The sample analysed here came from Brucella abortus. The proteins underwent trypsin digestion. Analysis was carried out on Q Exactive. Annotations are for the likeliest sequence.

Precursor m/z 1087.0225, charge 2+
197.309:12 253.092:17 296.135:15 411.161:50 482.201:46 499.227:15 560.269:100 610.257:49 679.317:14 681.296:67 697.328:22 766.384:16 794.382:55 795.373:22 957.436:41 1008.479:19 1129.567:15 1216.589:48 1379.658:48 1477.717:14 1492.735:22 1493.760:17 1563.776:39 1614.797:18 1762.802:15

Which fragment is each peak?
y6: 560.27
y7 +H: 697.33
y11: 1129.57
y12 +S: 1216.59
y13 +Y: 1379.66
y14 +L: 1492.74
y15 +A: 1563.78
b3 +GTH: 296.14
b4 +D: 411.16
b5 +A: 482.20
b6 +Q: 610.26
b7 +A: 681.30
b8 +L: 794.38
b9 +Y: 957.44
y7-H2O: 679.32
a8: 766.38
internal HD: 253.09

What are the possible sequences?
GTHDAQALYSFLTAHPTSNAA
Certainty: 99%
Other contenders: -